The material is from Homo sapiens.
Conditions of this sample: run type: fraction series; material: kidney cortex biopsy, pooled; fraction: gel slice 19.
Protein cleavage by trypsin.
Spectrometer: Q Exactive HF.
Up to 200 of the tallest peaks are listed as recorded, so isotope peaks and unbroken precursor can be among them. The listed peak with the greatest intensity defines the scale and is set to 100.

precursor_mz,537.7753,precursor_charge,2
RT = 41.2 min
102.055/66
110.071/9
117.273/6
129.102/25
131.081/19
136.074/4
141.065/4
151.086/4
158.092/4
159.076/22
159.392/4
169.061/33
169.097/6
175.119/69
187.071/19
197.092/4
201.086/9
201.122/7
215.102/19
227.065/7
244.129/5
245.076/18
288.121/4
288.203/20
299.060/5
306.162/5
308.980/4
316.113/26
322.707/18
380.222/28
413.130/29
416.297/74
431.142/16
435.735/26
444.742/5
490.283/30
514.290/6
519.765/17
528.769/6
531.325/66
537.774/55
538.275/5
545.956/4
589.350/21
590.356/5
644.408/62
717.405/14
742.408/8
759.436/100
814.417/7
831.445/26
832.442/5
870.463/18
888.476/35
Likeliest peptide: [+27.9949]-SAEDLDKLR (leaning, 80%) / S[+27.9949]AEDLDKLR (doubtful, 10%)
Neutral mass: 1073.536 Da
Fragment assignments (best match): imm(E) 102.055; y1-NH3 158.092; a2 159.076; b2-H2O 169.061; y1 175.119; b2 187.071; internal AE 201.086; internal ED-H2O 227.065; internal DK 244.129; internal ED 245.076; a3 288.121; y2 288.203; b3 316.113; y5++ 322.707; y6++ 380.222; b4-H2O 413.130; y3 416.297; b4 431.142; y7-H2O++ 435.735; y7++ 444.742; precursor-H2O++ 528.769; y4 531.325; precursor++ 537.774; precursor++ 13C 538.275; y5 644.408; y6-NH3 742.408; y6 759.436; y7-H2O 870.463; y7 888.476